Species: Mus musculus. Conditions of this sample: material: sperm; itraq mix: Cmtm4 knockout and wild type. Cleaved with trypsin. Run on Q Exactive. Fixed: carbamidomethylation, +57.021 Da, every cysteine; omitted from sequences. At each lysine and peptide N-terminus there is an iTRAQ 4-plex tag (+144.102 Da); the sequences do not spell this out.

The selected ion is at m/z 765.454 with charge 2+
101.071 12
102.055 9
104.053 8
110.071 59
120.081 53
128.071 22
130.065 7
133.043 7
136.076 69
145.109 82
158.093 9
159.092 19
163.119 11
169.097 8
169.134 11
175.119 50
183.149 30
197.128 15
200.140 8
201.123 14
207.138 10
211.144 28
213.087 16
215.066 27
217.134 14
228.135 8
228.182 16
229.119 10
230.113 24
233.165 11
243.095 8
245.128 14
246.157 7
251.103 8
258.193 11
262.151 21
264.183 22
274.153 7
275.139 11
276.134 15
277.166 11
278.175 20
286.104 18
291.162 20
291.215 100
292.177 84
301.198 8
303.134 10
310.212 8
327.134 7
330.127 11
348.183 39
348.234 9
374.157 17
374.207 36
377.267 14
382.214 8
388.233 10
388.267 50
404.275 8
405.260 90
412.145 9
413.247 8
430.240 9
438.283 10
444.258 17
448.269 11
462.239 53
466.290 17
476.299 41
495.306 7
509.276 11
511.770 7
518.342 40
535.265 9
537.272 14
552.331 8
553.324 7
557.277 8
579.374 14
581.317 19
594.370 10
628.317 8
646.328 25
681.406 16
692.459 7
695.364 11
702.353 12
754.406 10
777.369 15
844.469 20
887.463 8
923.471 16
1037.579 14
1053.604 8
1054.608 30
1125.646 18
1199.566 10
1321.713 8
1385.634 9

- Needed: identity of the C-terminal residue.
  The residue is lysine (K).

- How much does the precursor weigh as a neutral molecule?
  1528.893 Da; that is (m/z − 1.00728) times 2.

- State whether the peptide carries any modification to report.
  No modifications to list.

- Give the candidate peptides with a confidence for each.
  FIAPLYYINK
Reliability: 99%

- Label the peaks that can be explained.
  120.081 is Imm-F, 136.076 is Imm-Y, 145.109 is intact tag, 264.183 is a1+, 291.215 is y1+, 292.177 is b1+, 374.207 is PLY internal, 377.267 is a2+, 388.233 is y2-NH3+, 405.260 is b2+, 476.299 is b3+, 518.342 is y3+, 537.272 is PLYY internal, 681.406 is y4+, 844.469 is y5+, 1037.579 is y7-NH3+, 1054.608 is y7+, 1125.646 is b8+

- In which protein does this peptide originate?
  Sulfate transporter (Slc26a2, Q62273), residues 583 to 592.

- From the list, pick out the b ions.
  b1, b2, b3 and b8.